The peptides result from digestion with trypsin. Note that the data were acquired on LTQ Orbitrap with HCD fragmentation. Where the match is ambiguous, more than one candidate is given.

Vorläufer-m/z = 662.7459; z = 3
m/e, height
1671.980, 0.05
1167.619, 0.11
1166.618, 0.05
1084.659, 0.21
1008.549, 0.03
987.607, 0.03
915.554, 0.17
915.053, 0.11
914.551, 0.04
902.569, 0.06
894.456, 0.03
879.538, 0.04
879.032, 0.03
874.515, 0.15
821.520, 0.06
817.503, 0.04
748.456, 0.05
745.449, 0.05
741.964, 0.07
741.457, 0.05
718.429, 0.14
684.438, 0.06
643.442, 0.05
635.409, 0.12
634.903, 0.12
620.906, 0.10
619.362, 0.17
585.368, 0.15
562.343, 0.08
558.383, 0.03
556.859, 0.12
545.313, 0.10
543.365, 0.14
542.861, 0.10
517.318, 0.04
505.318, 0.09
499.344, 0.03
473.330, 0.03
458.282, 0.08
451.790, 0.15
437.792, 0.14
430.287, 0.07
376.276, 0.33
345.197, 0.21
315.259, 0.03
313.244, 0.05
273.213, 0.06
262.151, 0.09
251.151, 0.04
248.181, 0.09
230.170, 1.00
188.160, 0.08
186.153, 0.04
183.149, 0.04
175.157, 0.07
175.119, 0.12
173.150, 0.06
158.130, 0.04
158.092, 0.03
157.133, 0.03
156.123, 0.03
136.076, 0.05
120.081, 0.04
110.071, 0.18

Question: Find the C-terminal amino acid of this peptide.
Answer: Lysine, K.

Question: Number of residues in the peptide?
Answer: 12 residues long.

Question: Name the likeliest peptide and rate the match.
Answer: [+229.1629]-DLSK[+229.1629]PIGVVNEK[+229.1629] - near certain

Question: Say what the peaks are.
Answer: cleaved tag (230.170), b1 (345.197), y1 (376.276), a2 (430.287), b4²⁺ (451.790), b2 (458.282), y2 (505.318), a3 (517.318), b3 (545.313), b6²⁺ (556.859), LSK[+229.1629] internal (558.383), b7²⁺ (585.368), y3 (619.362), b8²⁺ (634.903), b8²⁺+i (635.409), b9²⁺ (684.438), y4 (718.429), b10²⁺ (741.457), b10²⁺+i (741.964), y5 (817.503), y11²⁺ (821.520), y6 (874.515), b4 (902.569), y7 (987.607), y8 (1084.659)

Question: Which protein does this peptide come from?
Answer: Neurobeachin-like protein 1 (NBEAL1, Q6ZS30), residues 2060 to 2071.

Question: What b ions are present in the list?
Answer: b1, b2, b3, b4, b6, b7, b8, b9 and b10.